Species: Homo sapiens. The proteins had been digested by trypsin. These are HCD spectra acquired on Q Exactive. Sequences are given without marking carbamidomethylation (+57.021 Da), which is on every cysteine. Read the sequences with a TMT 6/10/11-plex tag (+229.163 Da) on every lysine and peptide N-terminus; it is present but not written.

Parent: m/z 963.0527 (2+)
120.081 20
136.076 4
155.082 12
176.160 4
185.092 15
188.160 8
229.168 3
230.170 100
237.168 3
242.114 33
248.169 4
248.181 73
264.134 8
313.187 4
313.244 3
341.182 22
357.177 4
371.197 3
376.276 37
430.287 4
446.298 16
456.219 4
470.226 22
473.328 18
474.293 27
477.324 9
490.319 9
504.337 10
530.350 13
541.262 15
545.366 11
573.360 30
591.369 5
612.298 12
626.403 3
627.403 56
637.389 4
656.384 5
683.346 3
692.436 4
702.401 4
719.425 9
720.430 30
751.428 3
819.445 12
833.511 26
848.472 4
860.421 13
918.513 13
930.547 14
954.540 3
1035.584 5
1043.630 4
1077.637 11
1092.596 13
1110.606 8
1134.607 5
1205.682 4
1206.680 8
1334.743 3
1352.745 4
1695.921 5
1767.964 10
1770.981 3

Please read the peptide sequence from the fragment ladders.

With a charge of 2+, the precursor at m/z 963.0527 amounts to 1924.091 Da as a neutral molecule.

y ions, from the C-terminus, starting at water plus a proton (19.018):
y1 376.276: +357.258 = K(+229.16)
y2 477.324: +101.048 = T
y3 591.369: +114.045 = N
y4 719.425: +128.056 = Q
y5 848.472: +129.047 = E
y7 1092.596: +244.124 = maybe F + P, or L/I + M; order not shown
y8 1205.682: +113.086 = L/I
y9 1352.745: +147.063 = F
Step from the final y ion to the whole peptide (MH+): 572.35 = residues left unassigned

With a proton (1.007) as the starting point, the b ladder from the N-terminus reads:
b2 474.293: +473.286 = maybe F + P, or L/I + M, after taking off the terminal +229.16; order not shown
b3 573.360: +99.067 = V
b4 720.430: +147.070 = F
b5 833.511: +113.081 = L/I
b7 1077.637: +244.126 = maybe F + P, or L/I + M; order not shown
b8 1206.680: +129.043 = E
b9 1334.743: +128.063 = Q
Spacing between the final b ion and MH+ minus water: 572.34 = residues left unassigned

These steps get as far as [473.286]VFL[244.126]EQNTK, leaving the gaps open. L stands for leucine or isoleucine, which have the same mass.

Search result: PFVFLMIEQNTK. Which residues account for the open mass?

The gap of 473.286 is (tmt)-PF, calculated 473.284.
The gap of 244.126 is MI, calculated 244.125.
The peptide's calculated mass is 1924.090 Da.

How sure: very high
Fragment annotation: whole tag = 230.170, y1+ = 376.276, b3+ = 573.360, b4+ = 720.430, b2+ = 474.293, b5+ = 833.511, imm(F) = 120.081, a2+ = 446.298, y7+ = 1092.596, a3+ = 545.366, b7+ = 1077.637, y4+ = 719.425, y2+ = 477.324, b8+ = 1206.680, y3+ = 591.369, y9+ = 1352.745, y4-NH3+ = 702.401, y5+ = 848.472, a4+ = 692.436, y8+ = 1205.682, b9+ = 1334.743, precursor-NH3++ = 954.540